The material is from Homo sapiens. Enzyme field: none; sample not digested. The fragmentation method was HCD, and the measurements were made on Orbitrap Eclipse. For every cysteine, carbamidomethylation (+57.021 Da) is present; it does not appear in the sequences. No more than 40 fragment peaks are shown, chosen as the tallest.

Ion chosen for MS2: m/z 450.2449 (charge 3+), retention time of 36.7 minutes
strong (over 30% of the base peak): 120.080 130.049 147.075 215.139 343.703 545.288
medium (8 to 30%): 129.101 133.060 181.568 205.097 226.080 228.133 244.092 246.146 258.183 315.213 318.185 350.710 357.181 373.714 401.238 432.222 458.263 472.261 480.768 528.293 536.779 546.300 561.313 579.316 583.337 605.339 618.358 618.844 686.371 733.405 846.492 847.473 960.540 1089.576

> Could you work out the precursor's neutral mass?
1347.713 Da, from (m/z − 1.00728) × 3.

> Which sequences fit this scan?
KKGGSFQLNELQ
Conf.: 99%

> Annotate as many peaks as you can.
mz,ion
120.08,imm. F
129.10,b2++
130.05,y1-NH3+
147.08,y1+
226.08,internal-NE-H2O
228.13,internal-LN
244.09,internal-NE
458.26,b5+
472.26,b9-NH3++
480.77,b9++
536.78,b10-NH3++
545.29,b10++
605.34,b6+
733.41,b7+
846.49,b8+
960.54,b9+
1089.58,b10+

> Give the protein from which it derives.
Lactotransferrin (LTF, P02788), residues 118 to 129.